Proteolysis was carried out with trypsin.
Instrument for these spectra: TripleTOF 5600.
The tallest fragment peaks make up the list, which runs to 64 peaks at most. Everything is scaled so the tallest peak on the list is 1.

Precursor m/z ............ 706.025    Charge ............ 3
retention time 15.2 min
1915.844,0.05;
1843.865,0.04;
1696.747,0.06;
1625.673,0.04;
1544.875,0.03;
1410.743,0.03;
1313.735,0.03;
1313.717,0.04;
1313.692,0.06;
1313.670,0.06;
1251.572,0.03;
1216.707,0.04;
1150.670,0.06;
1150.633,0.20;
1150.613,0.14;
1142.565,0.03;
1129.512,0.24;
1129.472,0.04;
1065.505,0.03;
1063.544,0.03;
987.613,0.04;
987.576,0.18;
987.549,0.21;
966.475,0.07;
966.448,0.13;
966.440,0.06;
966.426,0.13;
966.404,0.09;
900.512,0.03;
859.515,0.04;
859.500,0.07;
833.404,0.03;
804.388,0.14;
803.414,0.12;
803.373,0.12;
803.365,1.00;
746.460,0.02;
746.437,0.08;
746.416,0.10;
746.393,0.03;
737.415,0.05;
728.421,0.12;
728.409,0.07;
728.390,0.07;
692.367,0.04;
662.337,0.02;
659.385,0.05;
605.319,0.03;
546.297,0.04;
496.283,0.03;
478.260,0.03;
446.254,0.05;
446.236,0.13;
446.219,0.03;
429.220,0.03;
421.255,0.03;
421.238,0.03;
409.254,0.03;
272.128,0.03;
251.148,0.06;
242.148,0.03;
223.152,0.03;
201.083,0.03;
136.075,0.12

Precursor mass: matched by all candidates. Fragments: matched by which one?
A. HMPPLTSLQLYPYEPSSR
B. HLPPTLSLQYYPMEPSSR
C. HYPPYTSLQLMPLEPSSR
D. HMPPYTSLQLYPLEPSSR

Best fit: B

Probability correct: 0.99
Ion assignments:
- Imm-Y, 136.08
- a2, 223.15
- b2, 251.15
- b8-H2O++, 421.26
- y4, 446.24
- b5, 546.30
- b6, 659.39
- b7-H2O, 728.41
- b7, 746.42
- y7, 803.37
- b8, 859.50
- y8, 966.44
- b9, 987.55
- y9, 1129.51
- b10, 1150.63
- b11, 1313.69
- b12, 1410.74